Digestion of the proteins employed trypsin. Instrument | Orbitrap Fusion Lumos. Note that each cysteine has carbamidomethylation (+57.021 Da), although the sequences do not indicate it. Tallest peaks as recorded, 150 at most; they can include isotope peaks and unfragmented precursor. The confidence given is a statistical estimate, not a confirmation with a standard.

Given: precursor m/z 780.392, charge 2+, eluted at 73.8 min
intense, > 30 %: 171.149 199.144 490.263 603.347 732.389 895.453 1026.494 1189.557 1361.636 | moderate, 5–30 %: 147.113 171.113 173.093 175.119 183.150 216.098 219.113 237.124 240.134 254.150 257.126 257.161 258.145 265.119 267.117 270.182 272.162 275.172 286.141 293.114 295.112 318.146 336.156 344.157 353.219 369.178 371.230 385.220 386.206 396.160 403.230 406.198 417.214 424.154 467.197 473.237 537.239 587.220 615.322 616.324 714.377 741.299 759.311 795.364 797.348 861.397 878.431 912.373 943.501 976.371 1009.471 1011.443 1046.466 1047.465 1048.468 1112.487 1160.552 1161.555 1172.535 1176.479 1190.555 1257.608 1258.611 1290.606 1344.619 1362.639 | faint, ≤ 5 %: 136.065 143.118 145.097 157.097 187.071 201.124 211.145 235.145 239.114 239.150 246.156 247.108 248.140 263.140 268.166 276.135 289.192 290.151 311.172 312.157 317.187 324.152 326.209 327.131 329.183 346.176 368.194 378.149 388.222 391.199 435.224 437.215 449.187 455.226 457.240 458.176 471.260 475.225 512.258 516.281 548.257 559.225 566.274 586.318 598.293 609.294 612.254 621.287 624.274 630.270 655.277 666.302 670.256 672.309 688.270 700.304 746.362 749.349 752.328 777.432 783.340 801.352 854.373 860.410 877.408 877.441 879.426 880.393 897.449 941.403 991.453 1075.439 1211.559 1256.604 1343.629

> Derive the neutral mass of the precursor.
It comes to 1558.769 Da, via (m/z − 1.00728) × 2.

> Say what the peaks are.
147.113 (y_1), 275.172 (y_2), 403.230 (y_3), 490.263 (y_4), 603.347 (y_5), 732.389 (y_6), 895.453 (y_7), 1026.494 (y_8), 1189.557 (y_9), 1290.606 (y_10), 1361.636 (y_11), 199.144 (b_2), 270.182 (b_3), 371.230 (b_4), 257.161 (y_2-H2O), 258.145 (y_2-NH3), 385.220 (y_3-H2O), 386.206 (y_3-NH3), 473.237 (y_4-NH3), 586.318 (y_5-NH3), 714.377 (y_6-H2O), 877.441 (y_7-H2O), 878.431 (y_7-NH3), 1009.471 (y_8-NH3), 1172.535 (y_9-NH3), 1343.629 (y_11-H2O), 1344.619 (y_11-NH3), 353.219 (b_4-H2O), 516.281 (b_5-H2O), 171.149 (a_2), 143.118 (int VA-CO), 145.097 (int AT-CO), 171.113 (int VA), 173.093 (int AT), 201.124 (int LS), 216.098 (int SQ), 237.124 (int TY-CO), 247.108 (int TY-H2O), 254.150 (int VAT-H2O), 257.126 (int QQ), 265.119 (int TY), 267.117 (int YM-CO), 272.162 (int VAT), 293.114 (int YE), 295.112 (int YM), 311.172 (int LSQ-H2O), 318.146 (int ATY-H2O), 329.183 (int LSQ), 336.156 (int ATY), 344.157 (int SQQ), 378.149 (int TYM-H2O), 396.160 (int TYM), 406.198 (int YEL), 424.154 (int MYE), 435.224 (int VATY), 457.240 (int LSQQ), 458.176 (int YMY), 467.197 (int ATYM), 537.239 (int MYEL), 559.225 (int TYMY), 587.220 (int YMYE), 1190.555 (y_9 iso1), 1362.639 (y_11 iso1)

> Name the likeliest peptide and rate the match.
VVATYMYELSQQK, probability 0.99
Another precursor seems to contribute: VGEVTVDMMYGGM(ox)R (2+), giving 157.097 (b_2), 175.119 (y_1), 286.141 (b_3), 976.371 (y_8), 1075.439 (y_9), 1176.479 (y_10)